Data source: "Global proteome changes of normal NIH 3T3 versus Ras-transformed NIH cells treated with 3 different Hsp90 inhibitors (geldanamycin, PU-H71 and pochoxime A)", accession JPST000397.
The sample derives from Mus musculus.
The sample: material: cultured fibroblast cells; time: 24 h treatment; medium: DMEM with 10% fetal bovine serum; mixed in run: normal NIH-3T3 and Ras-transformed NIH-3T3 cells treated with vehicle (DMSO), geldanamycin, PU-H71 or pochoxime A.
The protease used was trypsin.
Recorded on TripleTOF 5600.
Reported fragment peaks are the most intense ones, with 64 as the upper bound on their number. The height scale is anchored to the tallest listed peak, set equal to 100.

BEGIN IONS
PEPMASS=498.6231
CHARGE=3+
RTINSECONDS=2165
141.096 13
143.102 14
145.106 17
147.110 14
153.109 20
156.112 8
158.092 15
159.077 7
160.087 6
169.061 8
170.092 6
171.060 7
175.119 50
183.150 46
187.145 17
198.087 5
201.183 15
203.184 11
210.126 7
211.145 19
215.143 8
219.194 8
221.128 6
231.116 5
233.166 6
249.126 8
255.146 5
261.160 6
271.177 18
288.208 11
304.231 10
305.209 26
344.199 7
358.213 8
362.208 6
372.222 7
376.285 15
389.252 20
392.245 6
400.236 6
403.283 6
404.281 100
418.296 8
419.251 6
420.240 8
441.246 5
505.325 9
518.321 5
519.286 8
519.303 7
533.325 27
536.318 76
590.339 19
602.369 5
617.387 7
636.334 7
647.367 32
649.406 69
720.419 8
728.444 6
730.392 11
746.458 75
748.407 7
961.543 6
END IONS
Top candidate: (itraq8)-VEGGTPLFTLR, 99%
Precursor mass error: -5.5 ppm | Share of listed intensity explained: 70% | Source protein: Dihydrolipoyllysine-residue succinyltransferase component of 2-oxoglutarate dehydrogenase complex, mitochondrial (Dlst, Q9D2G2) | Residues: 135-145 | Protein's organism: Mus musculus | Measured neutral mass: 1492.847 Da
Identified fragments: 158.09 y1-NH3; 159.08 int(GT); 175.12 y1; 183.15 int(PL-CO); 211.15 int(PL); 221.13 int(FT-CO); 233.17 int(LF-CO); 249.13 int(FT); 261.16 int(LF); 271.18 y2-NH3; 288.21 y2; 344.20 int(LFT-H2O); 358.21 int(PLF); 362.21 int(LFT); 372.22 y3-NH3; 376.29 a1; 389.25 y3; 404.28 b1; 505.33 a2; 519.29 y4-NH3; 533.33 b2; 536.32 y4; 590.34 b3; 647.37 b4; 649.41 y5; 720.42 a5; 728.44 y6-H2O; 730.39 b5-H2O; 746.46 y6; 748.41 b5; 961.54 y9